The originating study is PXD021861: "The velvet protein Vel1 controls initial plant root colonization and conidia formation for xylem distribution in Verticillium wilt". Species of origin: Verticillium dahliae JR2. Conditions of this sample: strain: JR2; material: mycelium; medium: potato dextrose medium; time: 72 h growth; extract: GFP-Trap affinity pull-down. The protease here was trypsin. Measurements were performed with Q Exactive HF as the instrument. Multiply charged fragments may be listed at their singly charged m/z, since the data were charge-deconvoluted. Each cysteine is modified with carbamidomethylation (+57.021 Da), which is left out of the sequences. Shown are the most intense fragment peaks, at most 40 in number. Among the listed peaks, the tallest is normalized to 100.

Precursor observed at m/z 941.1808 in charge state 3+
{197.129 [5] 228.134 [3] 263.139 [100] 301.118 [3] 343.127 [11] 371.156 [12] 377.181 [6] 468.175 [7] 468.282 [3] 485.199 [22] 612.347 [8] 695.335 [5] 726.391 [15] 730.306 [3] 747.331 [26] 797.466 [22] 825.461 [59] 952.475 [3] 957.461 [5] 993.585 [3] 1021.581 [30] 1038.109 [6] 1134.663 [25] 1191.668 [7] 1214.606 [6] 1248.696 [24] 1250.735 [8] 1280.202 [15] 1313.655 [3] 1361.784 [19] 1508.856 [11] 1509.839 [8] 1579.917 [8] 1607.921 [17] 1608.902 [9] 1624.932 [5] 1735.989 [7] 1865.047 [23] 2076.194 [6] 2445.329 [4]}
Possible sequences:
* RDVLQNVPVIGGLFVKEPLPASDNPF (prob. 0.99)
Modifications: none | Formula: C130H205N33O37 | Calculated mass: 2820.5174 Da | Precursor mass error: +1.1 ppm | Matched intensity: 87% | Cleavages seen: 15 of 25 | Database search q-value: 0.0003 | Neutral mass: 2820.521 Da
Annotated peaks: 263.139 -> y2; 377.181 -> y3; 747.331 -> y7; 957.461 -> y9; 1214.606 -> y11; 1313.655 -> y12; 612.347 -> b5; 726.391 -> b6; 825.461 -> b7; 1021.581 -> b9; 1134.663 -> b10; 1191.668 -> b11; 1248.696 -> b12; 1361.784 -> b13; 1508.856 -> b14; 1607.921 -> b15; 1735.989 -> b16; 1865.047 -> b17; 1038.109 -> b19++; 2445.329 -> b23; 1280.202 -> b24++; 730.306 -> y7-NH3; 797.466 -> a7; 993.585 -> a9; 197.129 -> int VP; 228.134 -> int IGG; 371.156 -> int PASD; 468.282 -> int KEPL; 485.199 -> int PASDN